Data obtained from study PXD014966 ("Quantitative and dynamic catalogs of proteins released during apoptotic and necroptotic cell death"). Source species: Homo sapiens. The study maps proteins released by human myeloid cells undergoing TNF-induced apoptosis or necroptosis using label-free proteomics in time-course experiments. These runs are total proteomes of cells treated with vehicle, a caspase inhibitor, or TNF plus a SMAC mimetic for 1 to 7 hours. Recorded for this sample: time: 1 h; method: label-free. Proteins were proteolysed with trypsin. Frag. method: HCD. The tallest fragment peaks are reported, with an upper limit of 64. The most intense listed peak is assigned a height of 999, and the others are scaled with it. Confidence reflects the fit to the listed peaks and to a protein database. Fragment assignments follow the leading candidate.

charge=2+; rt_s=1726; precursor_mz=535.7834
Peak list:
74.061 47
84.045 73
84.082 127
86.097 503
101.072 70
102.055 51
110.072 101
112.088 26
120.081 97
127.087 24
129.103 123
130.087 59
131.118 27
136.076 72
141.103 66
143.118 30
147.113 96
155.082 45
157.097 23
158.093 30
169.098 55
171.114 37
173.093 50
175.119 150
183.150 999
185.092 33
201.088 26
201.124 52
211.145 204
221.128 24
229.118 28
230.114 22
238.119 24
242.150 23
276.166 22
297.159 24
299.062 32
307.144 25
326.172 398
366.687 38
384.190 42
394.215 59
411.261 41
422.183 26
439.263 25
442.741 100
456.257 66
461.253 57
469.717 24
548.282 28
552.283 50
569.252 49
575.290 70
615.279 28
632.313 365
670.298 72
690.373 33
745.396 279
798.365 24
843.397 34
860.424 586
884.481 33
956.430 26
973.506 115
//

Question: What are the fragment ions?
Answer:
175.119  y1 +R
276.166  y2 +T
575.290  y5 +NGQ
632.313  y6 +G
745.396  y7 +L
860.424  y8 +D
973.506  y9 +I
211.145  b2 +PI
326.172  b3 +D
158.093  y1-17
843.397  y8-17
183.150  a2
143.118  internal LG-28
171.114  internal LG
201.124  internal ID-28
229.118  internal ID
230.114  internal QT
74.061  imm. T
84.045  imm. Q-17
86.097  imm. L/I
101.072  imm. Q
112.088  imm. R-17

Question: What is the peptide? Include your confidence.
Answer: PIDLGNGQTR - very high

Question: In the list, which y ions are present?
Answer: y1, y2, y5, y6, y7, y8 and y9.

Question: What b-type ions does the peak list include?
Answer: b2 and b3.

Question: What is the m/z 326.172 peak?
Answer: It is b3 at m/z 326.172: the first 3 residues (PID), charge 1+.